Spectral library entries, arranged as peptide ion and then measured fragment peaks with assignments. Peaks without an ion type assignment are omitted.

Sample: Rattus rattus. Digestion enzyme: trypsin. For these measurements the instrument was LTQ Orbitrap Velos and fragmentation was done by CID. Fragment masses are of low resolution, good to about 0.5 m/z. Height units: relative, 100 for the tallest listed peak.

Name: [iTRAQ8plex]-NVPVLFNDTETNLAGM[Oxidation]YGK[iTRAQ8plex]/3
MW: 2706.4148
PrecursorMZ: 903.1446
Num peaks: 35
419.39 17 b1
451.40 10 y1
490.30 10 a2 or y2-H2O
508.34 26 y2
509.36 4 y2 isotope
518.34 57 b2
519.31 8 b2 isotope
653.02 6 b9^2+
671.44 35 y3
672.46 12 y3 isotope
686.53 5 a4
708.60 8 b10-H2O^2+
714.50 30 b4
715.60 9 b4 isotope
818.51 12 y4
819.44 4 y4 isotope
827.56 27 b5
828.62 9 b5 isotope
875.56 100 y5
876.54 39 y5 isotope
946.47 74 y6
947.51 28 y6 isotope
974.66 26 b6
975.64 11 b6 isotope
1019.28 8 b16^2+
1059.64 9 y7
1088.66 11 b7
1089.72 5 b7 isotope
1173.72 4 y8
1304.62 5 b9
1433.72 9 b10
1434.75 5 b10 isotope
1534.93 3 b11
1761.93 4 b13
1763.05 4 b13 isotope
Match confidence: near certain, 99%

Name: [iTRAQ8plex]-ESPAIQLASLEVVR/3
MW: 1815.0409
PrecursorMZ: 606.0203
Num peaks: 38
175.08 4 y1
274.23 15 y2
373.34 18 y3
401.85 21 b5^2+
434.41 19 b1
444.03 4 y8^2+
465.85 23 b6^2+
498.89 9 y9-H2O^2+
502.28 57 y4
508.07 7 y9^2+
521.38 11 b2
522.42 100 b7^2+
557.92 67 b8^2+
564.41 13 y10^2+
615.40 26 y5
616.38 7 y5 isotope
689.41 40 b4
690.43 8 b4 isotope
702.46 69 y6
703.45 17 y6 isotope
722.61 26 b11^2+
755.52 14 y7-H2O
756.56 5 y7-H2O isotope
772.17 36 b12^2+
773.49 69 y7
774.50 21 y7 isotope
802.49 25 b5
803.59 5 b5 isotope
821.65 27 b13^2+
868.61 7 y8-H2O
886.60 19 y8
887.66 9 y8 isotope
930.58 45 b6
931.54 11 b6 isotope
1014.69 5 y9
1043.66 4 b7
1114.72 3 b8
1183.67 5 b9-H2O
Match confidence: near certain, 99%

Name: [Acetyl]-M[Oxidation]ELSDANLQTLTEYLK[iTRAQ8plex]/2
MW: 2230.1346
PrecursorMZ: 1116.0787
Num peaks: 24
319.11 14 b2
434.19 21 y1-NH3
451.41 39 y1
501.28 14 b4-H2O
564.23 16 y2
634.18 39 b5
727.60 51 y3
856.93 40 y12^2+
932.52 100 b8
933.56 16 b8 isotope
957.54 46 y5
1043.44 16 b9-NH3
1052.71 21 y6-H2O
1161.49 48 b10
1171.80 49 y7
1256.63 54 b11-H2O
1274.75 15 b11
1282.76 25 y8-NH3
1299.62 44 y8
1486.63 49 b13-H2O
1526.88 42 y10
1528.05 16 y10 isotope
1713.00 29 y12
1780.79 40 b15
Match confidence: near certain, 99%

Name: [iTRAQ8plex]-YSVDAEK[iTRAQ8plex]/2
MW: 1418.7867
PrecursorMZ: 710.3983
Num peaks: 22
440.34 23 a1
451.35 43 y1
468.30 60 b1
469.34 11 b1 isotope
537.30 17 b2-H2O
555.32 23 b2
580.37 10 y2
636.42 21 b3-H2O
651.44 88 y3
652.45 22 y3 isotope
654.42 13 b3
766.54 36 y4
767.48 9 y4 isotope
769.47 100 b4
770.54 28 b4 isotope
840.53 18 b5
865.58 19 y5
951.62 7 b6-H2O
952.59 86 y6
953.59 30 y6 isotope
969.57 39 b6
970.54 12 b6 isotope
Match confidence: near certain, 99%